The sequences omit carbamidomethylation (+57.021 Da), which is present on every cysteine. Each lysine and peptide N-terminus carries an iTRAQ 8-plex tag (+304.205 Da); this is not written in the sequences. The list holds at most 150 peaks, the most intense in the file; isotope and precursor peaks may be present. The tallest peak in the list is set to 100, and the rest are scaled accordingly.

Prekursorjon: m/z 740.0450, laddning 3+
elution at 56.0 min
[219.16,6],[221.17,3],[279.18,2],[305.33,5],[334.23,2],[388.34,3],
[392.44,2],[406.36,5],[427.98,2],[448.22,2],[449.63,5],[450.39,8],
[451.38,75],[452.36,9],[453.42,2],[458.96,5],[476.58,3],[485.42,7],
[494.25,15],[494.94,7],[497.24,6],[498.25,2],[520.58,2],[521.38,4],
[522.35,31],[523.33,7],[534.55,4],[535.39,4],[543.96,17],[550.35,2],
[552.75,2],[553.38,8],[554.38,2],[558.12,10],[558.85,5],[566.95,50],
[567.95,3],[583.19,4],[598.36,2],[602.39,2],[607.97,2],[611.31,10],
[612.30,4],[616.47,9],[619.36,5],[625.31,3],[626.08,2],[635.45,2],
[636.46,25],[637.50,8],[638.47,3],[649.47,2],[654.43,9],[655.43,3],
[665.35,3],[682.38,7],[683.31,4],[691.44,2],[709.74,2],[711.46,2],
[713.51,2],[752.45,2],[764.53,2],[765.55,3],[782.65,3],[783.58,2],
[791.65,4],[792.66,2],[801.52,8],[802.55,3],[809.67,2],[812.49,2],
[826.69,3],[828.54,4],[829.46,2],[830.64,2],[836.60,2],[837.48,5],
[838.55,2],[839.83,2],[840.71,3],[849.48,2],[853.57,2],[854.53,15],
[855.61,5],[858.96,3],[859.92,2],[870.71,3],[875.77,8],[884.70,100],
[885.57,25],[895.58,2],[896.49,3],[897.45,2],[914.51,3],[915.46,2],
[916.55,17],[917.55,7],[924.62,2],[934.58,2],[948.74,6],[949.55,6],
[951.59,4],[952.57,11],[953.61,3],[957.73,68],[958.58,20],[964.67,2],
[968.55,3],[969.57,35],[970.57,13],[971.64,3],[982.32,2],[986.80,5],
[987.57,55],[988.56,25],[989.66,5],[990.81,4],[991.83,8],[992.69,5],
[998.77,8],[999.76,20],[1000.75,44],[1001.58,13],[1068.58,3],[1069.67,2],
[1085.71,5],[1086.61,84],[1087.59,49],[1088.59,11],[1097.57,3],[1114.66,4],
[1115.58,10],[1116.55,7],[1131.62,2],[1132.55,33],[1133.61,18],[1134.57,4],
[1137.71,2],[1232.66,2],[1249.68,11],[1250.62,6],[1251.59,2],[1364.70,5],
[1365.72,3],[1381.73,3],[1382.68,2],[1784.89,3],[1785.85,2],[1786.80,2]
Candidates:
- TFTFDAVYDW(diox)NAK - 90%
PTMs: dioxidation on W10
Molecular formula: C89[13C]14H148N22[15N]2O30
Monoisotopic mass: 2217.1204 Da
Precursor error: -3.2 ppm
Share of listed intensity explained: 60%
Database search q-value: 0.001
Measured neutral mass: 2217.113 Da
Stretches of unproven order: none
Labelled peaks: 406.36 is b1, 451.38 is y1, 452.36 is y1 isotope, 494.25 is b6++, 522.35 is y2, 523.33 is y2 isotope, 543.96 is b7++, 553.38 is b2, 554.38 is b2 isotope, 566.95 is y6++, 616.47 is y7++ or b8-H2O++, 636.46 is y3, 637.50 is y3 isotope, 654.43 is b3, 655.43 is b3 isotope, 801.52 is b4, 802.55 is b4 isotope, 837.48 is y4-NH3, 838.55 is y4-NH3 isotope, 854.53 is y4, 855.61 is y4 isotope, 884.70 is b12++, 916.55 is b5, 917.55 is b5 isotope, 951.59 is y5-H2O, 952.57 is y5-NH3, 953.61 is y5-NH3 isotope, 969.57 is y5, 970.57 is y5 isotope, 987.57 is b6, 988.56 is b6 isotope, 1068.58 is b7-H2O, 1069.67 is b7-H2O isotope, 1086.61 is b7, 1087.59 is b7 isotope, 1115.58 is y6-NH3, 1116.55 is y6-NH3 isotope, 1132.55 is y6, 1133.61 is y6 isotope, 1249.68 is b8, 1250.62 is b8 isotope, 1364.70 is b9, 1365.72 is b9 isotope

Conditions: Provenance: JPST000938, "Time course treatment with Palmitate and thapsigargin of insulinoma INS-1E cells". Species of origin: Rattus rattus. Sample conditions: material: INS-1E insulinoma cells; strain: INS-1E. Proteolysis: trypsin. Recorded with CID fragmentation (instrument: LTQ Orbitrap Velos). Low-resolution MS/MS; allow 0.5 m/z on fragment masses.